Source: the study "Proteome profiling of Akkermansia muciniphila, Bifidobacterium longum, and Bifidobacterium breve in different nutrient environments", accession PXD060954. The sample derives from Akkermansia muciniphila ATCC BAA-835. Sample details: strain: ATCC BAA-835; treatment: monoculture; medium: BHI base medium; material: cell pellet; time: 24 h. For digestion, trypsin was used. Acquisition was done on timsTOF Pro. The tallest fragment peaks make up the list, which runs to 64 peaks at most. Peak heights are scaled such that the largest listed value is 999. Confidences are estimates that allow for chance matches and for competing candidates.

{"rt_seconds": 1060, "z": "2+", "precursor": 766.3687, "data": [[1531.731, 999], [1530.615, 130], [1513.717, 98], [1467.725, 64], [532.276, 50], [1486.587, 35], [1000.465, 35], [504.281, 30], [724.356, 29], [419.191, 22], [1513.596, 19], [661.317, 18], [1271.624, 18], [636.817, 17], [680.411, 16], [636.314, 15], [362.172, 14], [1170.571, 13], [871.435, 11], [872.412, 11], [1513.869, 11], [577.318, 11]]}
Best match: PYTGIEFM(+15.99)TSELK [fairly confident, 90%]
Modified residues: oxidation on M8 | Molecular formula: C69H106N14O23S | Calculated monoisotopic mass: 1530.7276 Da | Precursor mass error: -3.1 ppm | Intensity explained: 77% | Source protein: Outer membrane autotransporter barrel domain protein (Amuc_0687, B2UPY9) | Protein positions: 911-923 | Organism: Akkermansia muciniphila | Precursor neutral mass: 1530.723 Da | Termini: one end was not made by the enzyme | Order not shown by the fragments: P1-Y2, T9-K13
Annotation:
- 362.17: b3+
- 419.19: b4+
- 504.28: a5+
- 532.28: b5+
- 577.32: y5+
- 636.31: y11++
- 636.82: y11++ 13C
- 661.32: b6+
- 724.36: y6+
- 871.44: y7+
- 1000.47: y8+
- 1170.57: y10+
- 1271.62: y11+
- 1531.73: precursor+